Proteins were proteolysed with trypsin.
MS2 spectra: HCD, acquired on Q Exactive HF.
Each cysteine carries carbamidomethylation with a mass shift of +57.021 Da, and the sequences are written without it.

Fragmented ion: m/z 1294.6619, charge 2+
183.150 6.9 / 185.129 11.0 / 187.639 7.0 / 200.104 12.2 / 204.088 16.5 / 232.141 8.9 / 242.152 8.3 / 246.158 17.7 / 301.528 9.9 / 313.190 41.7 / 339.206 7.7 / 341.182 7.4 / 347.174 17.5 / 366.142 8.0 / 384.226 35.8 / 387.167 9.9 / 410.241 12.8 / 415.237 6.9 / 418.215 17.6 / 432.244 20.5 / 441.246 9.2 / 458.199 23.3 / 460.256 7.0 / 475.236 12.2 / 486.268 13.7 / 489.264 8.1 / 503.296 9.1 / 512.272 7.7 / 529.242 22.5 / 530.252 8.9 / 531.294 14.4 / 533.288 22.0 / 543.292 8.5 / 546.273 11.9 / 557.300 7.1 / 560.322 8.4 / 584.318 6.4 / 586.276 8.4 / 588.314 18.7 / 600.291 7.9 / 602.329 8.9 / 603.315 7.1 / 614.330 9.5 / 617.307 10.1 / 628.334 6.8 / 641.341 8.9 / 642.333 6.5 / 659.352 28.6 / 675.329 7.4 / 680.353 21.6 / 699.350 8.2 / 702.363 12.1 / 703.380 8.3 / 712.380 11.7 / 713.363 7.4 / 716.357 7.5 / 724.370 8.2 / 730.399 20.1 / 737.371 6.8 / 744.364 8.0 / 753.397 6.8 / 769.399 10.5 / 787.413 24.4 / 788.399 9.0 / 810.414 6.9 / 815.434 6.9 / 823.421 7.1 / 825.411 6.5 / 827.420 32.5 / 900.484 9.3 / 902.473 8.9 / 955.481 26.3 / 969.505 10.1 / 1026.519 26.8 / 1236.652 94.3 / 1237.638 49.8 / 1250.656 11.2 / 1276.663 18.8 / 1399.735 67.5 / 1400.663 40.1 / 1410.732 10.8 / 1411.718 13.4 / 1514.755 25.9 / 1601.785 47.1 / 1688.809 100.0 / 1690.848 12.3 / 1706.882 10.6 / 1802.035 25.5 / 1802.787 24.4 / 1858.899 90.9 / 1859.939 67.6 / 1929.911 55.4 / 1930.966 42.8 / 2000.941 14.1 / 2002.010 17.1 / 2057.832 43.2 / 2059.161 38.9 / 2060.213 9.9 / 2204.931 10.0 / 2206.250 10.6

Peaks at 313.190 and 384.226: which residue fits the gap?
The gap is 71.036, which matches alanine (A), residue mass 71.037.

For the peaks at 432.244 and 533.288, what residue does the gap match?
Measured gap 101.044 versus residue mass 101.048: a match to threonine (T).

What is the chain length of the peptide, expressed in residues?
It has 24 residues.

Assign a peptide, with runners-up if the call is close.
AIQAFGAAGLSSDYPLAQFFTWAR (confident)

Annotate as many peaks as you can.
246.158: y2 | 432.244: y3 | 533.288: y4 | 680.353: y5 | 827.420: y6 | 955.481: y7 | 1026.519: y8 | 1236.652: y10 | 1399.735: y11 | 1514.755: y12 | 1601.785: y13 | 1688.809: y14 | 1858.899: y16 | 185.129: b2 | 313.190: b3 | 384.226: b4 | 531.294: b5 | 588.314: b6 | 659.352: b7 | 730.399: b8 | 787.413: b9 | 900.484: b10 | 641.341: b7-H2O | 642.333: b7-NH3 | 712.380: b8-H2O | 713.363: b8-NH3 | 769.399: b9-H2O | 969.505: b11-H2O | 503.296: a5 | 560.322: a6 | 200.104: internal QA | 242.152: internal IQ | 347.174: internal QAF | 410.241: internal PLAQ | 460.256: internal IQAF